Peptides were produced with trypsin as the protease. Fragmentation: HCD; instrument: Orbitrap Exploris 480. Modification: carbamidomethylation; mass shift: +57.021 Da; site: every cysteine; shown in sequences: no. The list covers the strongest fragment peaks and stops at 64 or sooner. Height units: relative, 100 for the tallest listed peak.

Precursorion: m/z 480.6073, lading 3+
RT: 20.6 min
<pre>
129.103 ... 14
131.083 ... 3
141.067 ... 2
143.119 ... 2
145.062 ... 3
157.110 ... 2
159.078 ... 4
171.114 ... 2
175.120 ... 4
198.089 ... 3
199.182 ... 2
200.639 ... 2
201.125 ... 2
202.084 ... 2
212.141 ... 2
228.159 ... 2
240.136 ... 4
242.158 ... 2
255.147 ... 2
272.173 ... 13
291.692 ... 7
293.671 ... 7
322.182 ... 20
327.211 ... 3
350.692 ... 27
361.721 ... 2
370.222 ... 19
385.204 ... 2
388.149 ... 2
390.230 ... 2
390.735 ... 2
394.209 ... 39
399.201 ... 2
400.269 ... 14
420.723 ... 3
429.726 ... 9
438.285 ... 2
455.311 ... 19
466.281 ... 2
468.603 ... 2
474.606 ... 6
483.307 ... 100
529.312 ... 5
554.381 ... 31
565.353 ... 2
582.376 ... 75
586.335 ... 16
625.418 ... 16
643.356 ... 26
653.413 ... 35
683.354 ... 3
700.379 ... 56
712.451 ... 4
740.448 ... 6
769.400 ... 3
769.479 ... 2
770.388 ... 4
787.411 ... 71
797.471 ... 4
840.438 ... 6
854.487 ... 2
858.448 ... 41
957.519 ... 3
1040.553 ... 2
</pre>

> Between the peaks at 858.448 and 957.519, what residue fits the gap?
Spacing 99.071 -> valine (V), residue mass 99.068.

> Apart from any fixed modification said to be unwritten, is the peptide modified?
No, there is none to report.

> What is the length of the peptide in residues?
Residues: 15.

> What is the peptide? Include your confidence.
RGVGLVASGGGEKPR - 99%

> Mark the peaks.
131.083	int AS-CO
141.067	int AS-H2O
143.119	int GL-CO
145.062	int SG
157.110	y1-H2O
159.078	int AS
171.114	int GL
175.120	y1
200.639	y3^2+
202.084	int SGG
242.158	b5^2+
255.147	y2-NH3
272.173	y2
291.692	b6^2+
293.671	y5^2+
322.182	y6^2+
327.211	b7^2+
350.692	y7^2+
361.721	b8-H2O^2+
370.222	b4
385.204	y8-H2O^2+
390.230	b9-H2O^2+
394.209	y8^2+
400.269	y3
420.723	y9-H2O^2+
429.726	y9^2+
455.311	a5
466.281	b5-NH3
474.606	precursor-H2O^3+
483.307	b5
529.312	y4
554.381	a6
565.353	b6-NH3
582.376	b6
586.335	y5
625.418	a7
643.356	y6
653.413	b7
683.354	y7-NH3
700.379	y7
712.451	a8
740.448	b8
769.400	y8-H2O
770.388	y8-NH3
787.411	y8
797.471	b9
840.438	y9-H2O
854.487	b10
858.448	y9
957.519	y10
1040.553	b12

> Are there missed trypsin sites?
1 altogether: after R1.

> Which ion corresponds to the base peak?
m/z 483.307 represents b5, namely the first 5 residues (RGVGL), charge 1+.